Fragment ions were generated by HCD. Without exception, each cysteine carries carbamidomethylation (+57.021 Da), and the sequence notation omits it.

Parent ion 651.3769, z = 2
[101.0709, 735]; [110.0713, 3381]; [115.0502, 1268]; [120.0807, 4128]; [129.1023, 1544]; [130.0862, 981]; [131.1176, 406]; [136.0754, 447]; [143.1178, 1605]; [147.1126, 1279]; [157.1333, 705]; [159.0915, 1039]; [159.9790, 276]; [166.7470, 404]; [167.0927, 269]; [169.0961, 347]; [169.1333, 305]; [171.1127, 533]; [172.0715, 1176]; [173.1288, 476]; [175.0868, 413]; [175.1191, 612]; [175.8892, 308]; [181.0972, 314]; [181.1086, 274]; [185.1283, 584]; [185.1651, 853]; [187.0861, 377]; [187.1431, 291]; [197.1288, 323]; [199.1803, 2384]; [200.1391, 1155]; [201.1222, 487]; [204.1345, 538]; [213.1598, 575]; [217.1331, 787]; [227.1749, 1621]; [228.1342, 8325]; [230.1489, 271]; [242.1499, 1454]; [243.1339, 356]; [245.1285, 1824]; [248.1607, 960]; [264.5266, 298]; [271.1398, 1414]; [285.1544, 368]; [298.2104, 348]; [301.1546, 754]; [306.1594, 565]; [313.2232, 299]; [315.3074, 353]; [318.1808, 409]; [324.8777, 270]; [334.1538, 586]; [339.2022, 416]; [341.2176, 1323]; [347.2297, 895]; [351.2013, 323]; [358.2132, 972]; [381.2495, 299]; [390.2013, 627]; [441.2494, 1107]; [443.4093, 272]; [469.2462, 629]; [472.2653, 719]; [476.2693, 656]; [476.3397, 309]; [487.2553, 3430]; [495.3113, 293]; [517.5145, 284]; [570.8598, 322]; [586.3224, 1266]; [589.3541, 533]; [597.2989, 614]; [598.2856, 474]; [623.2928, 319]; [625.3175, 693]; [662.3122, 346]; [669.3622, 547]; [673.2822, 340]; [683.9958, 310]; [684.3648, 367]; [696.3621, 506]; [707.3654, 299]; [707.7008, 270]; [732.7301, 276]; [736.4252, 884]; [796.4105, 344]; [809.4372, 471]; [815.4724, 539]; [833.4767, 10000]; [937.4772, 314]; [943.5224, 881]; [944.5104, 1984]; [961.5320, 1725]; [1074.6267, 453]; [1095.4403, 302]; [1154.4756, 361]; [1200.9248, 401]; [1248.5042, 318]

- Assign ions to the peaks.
  y7 833.4767; b2 228.1342; imm(F) 120.0807; int PFLE 487.2553; int LL-CO 199.1803; y8-NH3 944.5104; int PF 245.1285; y8 961.5320; int LL 227.1749; y1-H2O 129.1023; int LQ 242.1499; b3 341.2176; y1 147.1126; b1 115.0502; int PFLEV 586.3224; a2 200.1391; y1-NH3 130.0862; int PFL 358.2132; y2 248.1607; y3 347.2297; y6 736.4252; y8-H2O 943.5224; int PF-CO 217.1331; imm(Q) 101.0709; y8-H2O²⁺ 472.2653; y4 476.2693; int FLE 390.2013; y7-H2O 815.4724; y5 589.3541; b6-NH3 696.3621; int VT 201.1222; int VT-CO 173.1288; y9 1074.6267; int LQP 339.2022; int LE 243.1339; a3 313.2232; y2-H2O 230.1489

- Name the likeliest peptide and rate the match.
  [Carbamyl]-ALLQPFLEVTK (0.99)

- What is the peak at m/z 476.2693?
  m/z 476.2693 is y4: the last 4 residues (EVTK), charge 1+.

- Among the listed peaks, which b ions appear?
  b1, b2 and b3.

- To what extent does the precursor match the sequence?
  The m/z should be 651.3768 in theory, so the error is +0.1 ppm.